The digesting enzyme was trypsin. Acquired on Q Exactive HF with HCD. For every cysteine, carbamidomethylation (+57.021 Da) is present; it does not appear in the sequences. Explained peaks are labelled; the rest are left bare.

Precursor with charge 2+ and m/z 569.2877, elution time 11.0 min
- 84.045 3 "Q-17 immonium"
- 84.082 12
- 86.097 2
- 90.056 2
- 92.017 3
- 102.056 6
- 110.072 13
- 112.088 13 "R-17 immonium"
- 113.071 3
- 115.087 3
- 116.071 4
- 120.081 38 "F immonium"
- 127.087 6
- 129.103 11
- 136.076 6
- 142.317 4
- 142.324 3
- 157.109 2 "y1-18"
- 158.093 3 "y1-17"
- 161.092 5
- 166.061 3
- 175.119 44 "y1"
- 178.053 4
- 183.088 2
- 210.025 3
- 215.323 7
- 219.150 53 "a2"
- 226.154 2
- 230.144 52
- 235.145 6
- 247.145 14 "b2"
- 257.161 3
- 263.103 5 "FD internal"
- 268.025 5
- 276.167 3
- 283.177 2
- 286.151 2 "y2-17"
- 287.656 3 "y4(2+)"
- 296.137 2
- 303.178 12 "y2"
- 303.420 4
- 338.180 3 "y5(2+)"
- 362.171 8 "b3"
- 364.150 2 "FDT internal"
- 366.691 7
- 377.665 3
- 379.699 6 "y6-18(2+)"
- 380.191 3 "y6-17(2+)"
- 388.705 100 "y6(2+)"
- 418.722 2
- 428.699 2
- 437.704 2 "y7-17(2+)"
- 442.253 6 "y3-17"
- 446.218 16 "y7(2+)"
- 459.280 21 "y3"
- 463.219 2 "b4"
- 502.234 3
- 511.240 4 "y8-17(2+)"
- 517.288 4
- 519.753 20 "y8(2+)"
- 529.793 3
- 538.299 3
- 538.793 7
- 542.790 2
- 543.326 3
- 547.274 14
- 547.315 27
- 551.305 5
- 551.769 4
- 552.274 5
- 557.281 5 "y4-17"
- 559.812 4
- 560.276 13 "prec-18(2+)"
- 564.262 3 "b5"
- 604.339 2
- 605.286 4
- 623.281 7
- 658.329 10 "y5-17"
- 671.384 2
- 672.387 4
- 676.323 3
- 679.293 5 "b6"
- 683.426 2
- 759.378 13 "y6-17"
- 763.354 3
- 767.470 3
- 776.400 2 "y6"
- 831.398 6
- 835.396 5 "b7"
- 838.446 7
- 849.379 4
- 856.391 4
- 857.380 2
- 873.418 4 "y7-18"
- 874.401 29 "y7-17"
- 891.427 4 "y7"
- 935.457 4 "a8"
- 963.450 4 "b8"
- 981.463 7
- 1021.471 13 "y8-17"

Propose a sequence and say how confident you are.
* VFDTTDRQR: 0.99

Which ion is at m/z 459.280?
That peak, m/z 459.280, is y3: the last 3 residues (RQR), charge 1+.

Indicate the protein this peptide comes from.
Uncharacterized protein (NITINOP_3322, A0A0S4L0A4), residues 74 to 82.

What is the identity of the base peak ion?
You are looking at y6(2+) at m/z 388.705, which corresponds to the last 6 residues (TTDRQR), charge 2+.

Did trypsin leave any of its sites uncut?
Yes: after R7 (1 in all).